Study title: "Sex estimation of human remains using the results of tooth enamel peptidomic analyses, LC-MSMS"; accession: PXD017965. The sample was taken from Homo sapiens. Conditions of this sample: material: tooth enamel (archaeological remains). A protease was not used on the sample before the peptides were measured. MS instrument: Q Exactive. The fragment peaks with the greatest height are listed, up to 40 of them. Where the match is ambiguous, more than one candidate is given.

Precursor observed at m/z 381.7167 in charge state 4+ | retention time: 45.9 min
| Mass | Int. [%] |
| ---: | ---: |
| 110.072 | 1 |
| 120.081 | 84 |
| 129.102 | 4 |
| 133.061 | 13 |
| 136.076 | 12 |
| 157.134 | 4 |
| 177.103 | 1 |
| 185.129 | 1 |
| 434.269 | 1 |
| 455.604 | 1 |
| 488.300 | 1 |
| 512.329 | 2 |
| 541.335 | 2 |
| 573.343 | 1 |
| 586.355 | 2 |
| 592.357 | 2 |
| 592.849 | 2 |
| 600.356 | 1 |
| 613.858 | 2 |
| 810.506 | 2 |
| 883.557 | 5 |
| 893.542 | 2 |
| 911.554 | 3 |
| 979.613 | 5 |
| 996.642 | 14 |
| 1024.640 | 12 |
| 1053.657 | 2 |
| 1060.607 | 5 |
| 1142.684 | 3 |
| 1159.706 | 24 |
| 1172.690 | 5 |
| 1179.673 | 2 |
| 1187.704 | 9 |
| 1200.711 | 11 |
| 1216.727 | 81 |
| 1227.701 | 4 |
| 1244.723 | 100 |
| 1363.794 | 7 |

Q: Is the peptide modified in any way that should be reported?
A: None to report.

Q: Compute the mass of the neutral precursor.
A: (m/z − 1.00728) × 4 = 1522.838 Da.

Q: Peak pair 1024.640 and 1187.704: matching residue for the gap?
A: Observed 163.064, residue mass 163.063, matched to tyrosine (Y).

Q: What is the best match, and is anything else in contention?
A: ALKRQGRTLYGFGG
Certainty: secure, 99%

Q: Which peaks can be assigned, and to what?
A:
120.081,imm. F
133.061,y2
136.076,imm. Y
157.134,a2
185.129,b2
613.858,b11-H2O²⁺
810.506,b7
883.557,a8
893.542,b8-H2O
911.554,b8
996.642,a9
1024.640,b9
1159.706,a10
1187.704,b10
1216.727,a11
1227.701,b11-NH3
1244.723,b11